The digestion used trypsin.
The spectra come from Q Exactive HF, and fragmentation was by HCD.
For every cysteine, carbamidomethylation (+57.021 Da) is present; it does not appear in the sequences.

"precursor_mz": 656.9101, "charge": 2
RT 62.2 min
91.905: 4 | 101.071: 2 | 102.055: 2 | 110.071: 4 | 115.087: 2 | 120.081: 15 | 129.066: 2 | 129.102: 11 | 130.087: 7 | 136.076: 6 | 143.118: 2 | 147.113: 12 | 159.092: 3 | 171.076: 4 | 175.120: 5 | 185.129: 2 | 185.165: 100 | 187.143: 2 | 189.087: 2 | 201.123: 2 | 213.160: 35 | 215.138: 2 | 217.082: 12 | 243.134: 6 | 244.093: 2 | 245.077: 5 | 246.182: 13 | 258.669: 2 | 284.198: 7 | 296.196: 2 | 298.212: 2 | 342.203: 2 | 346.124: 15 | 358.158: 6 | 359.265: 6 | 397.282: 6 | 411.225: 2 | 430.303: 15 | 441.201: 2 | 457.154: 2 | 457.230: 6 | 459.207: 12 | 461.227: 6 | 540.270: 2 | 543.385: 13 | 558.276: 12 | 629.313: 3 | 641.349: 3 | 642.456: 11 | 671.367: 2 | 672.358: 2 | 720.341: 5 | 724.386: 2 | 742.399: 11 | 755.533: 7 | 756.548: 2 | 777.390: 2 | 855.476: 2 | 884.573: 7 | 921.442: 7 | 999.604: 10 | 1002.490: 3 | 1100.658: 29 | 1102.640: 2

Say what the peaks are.
102.055 E immonium
129.102 y1-18
130.087 y1-17
147.113 y1
185.129 IA internal
185.165 a2
189.087 TD-28 internal
201.123 VT internal
213.160 b2
215.138 EL-28 internal
217.082 TD internal
243.134 EL internal
245.077 DE internal
246.182 y2
284.198 VIA internal
296.196 b3-18
298.212 IAL internal
342.203 ELV internal
346.124 TDE internal
358.158 DEL internal
359.265 y3
397.282 LVIA internal
411.225 b4-18
430.303 y4
457.230 DELV internal
459.207 TDEL internal
540.270 b5-18
543.385 y5
558.276 b5
642.456 y6
671.367 b6
755.533 y7
884.573 y8
999.604 y9
1100.658 y10

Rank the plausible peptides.
LVTDELVIALVK
Assignment confidence: 99%

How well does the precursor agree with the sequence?
m/z (calc) = 656.9080; error = +3.3 ppm.

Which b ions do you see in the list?
b2, b5 and b6.

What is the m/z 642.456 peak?
The ion y6 accounts for m/z 642.456: the last 6 residues (VIALVK), charge 1+.